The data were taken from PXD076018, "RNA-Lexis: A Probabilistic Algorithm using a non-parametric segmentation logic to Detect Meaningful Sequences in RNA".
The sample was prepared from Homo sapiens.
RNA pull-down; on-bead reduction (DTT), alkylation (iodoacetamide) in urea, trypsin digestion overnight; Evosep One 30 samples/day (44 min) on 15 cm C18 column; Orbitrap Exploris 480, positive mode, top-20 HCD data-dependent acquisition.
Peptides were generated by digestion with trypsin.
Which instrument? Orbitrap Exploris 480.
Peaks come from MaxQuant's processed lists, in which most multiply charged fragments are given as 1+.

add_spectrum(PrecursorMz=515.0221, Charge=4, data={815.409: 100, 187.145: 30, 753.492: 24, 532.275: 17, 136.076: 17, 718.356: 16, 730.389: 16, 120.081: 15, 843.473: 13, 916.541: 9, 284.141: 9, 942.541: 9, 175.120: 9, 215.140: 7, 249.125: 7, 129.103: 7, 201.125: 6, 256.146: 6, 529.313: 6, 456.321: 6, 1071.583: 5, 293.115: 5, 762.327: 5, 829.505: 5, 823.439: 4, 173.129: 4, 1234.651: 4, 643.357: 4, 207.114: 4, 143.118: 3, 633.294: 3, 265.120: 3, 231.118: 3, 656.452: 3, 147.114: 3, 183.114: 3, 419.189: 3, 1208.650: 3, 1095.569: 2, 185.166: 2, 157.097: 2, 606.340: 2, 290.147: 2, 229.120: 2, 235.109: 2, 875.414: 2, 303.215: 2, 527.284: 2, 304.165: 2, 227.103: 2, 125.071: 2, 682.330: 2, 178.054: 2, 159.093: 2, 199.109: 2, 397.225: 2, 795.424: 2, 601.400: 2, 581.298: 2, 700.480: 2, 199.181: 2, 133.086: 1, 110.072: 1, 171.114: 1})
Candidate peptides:
1. FKEISFAYEVLSNPEKR (99%)
Modified residues: none
Elemental formula: C95H145N23O28
Calculated mass: 2056.0629 Da
Intensity explained: 23%
Bond coverage: 9 of 16
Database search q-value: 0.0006
Protein: DnaJ homolog subfamily A member 2 (DNAJA2, O60884)
Residues: 47-63
Observed mass: 2056.059 Da
Order not fixed by the main ion series: F1-A7, P14-E15
What each peak is: y1 at 175.120 | y2 at 303.215 | y4 at 529.313 | y5 at 643.357 | y6 at 730.389 | y7 at 843.473 | y8 at 942.541 | y9 at 1071.583 | y10 at 1234.651 | b7 at 823.439 | imm F at 120.081 | imm Y at 136.076